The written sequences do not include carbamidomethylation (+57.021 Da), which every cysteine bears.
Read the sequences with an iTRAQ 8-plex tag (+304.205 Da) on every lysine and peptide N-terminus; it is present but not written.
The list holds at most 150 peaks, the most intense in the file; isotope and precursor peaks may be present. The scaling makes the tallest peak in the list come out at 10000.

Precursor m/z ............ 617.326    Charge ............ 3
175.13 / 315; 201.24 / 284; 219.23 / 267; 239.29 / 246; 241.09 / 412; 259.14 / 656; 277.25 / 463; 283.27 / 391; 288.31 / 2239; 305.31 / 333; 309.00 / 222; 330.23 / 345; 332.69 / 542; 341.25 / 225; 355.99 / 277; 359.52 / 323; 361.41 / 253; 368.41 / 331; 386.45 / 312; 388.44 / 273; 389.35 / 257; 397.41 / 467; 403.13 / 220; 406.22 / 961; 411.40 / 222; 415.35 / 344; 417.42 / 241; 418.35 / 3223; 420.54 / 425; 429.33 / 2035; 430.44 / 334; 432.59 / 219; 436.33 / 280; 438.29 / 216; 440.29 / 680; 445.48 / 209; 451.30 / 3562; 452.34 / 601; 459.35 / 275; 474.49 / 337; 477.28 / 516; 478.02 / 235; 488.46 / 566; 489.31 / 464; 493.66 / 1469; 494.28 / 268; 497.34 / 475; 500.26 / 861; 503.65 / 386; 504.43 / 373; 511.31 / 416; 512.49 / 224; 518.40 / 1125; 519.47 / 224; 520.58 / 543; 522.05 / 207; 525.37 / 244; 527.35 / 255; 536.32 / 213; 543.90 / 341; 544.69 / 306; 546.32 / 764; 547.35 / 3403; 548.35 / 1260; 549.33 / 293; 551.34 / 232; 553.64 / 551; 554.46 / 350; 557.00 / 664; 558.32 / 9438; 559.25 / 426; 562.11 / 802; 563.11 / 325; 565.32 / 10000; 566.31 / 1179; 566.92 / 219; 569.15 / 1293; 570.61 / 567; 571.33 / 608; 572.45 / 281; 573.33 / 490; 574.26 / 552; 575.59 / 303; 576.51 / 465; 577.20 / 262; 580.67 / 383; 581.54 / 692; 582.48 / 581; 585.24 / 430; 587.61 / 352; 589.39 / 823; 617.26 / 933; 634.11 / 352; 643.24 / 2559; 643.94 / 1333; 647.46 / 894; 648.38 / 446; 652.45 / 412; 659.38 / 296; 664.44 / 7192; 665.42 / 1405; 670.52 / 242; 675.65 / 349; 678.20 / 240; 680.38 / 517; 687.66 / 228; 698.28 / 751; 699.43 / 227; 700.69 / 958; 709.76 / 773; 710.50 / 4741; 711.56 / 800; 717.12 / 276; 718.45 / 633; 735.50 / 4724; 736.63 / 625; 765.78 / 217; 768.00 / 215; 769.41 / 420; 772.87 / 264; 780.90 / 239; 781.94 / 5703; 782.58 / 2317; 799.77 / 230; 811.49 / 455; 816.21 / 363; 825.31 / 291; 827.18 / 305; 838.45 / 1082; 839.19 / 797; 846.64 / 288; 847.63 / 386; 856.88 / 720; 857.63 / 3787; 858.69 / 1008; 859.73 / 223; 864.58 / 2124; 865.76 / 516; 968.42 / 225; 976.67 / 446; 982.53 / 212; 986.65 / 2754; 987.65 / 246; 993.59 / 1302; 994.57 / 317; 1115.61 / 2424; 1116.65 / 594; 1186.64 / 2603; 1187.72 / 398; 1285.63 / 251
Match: IEYFEEAVNYLR
Match confidence: 0.99
Alternative assignments: none in contention
Mods: only the fixed ones; Chemical formula: C79[13C]7H128N19[15N]O25; Theoretical neutral mass: 1848.9565 Da; Backbone bonds with an ion: 10 of 11; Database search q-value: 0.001; Observed mass: 1848.956 Da; Residues whose order the peaks leave open: E2-Y3
Fragment ions: 175.13 y1 | 288.31 y2 | 418.35 b1 | 429.33 b4++ | 451.30 y3 | 452.34 y3 13C | 547.35 b2 or y4-H2O | 558.32 b6++ | 565.32 y4 | 566.31 y4 13C | 643.24 b8++ or y10-H2O++ | 647.46 y5-NH3 | 648.38 y5-NH3 13C | 664.44 y5 | 665.42 y5 13C | 700.69 b9++ | 710.50 b3 | 711.56 b3 13C | 735.50 y6 | 736.63 y6 13C | 781.94 b10++ | 838.45 b11++ | 857.63 b4 | 858.69 b4 13C | 864.58 y7 | 865.76 y7 13C | 986.65 b5 | 987.65 b5 13C | 993.59 y8 | 994.57 y8 13C | 1115.61 b6 | 1116.65 b6 13C | 1186.64 b7 | 1187.72 b7 13C

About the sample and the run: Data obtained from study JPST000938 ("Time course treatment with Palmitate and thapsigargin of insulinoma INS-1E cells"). The sample derives from Rattus rattus. The sample: material: INS-1E insulinoma cells; strain: INS-1E. Protease for the digest: trypsin. MS2 spectra: CID, acquired on LTQ Orbitrap Velos. The fragment scans are low resolution (about ±0.5 m/z).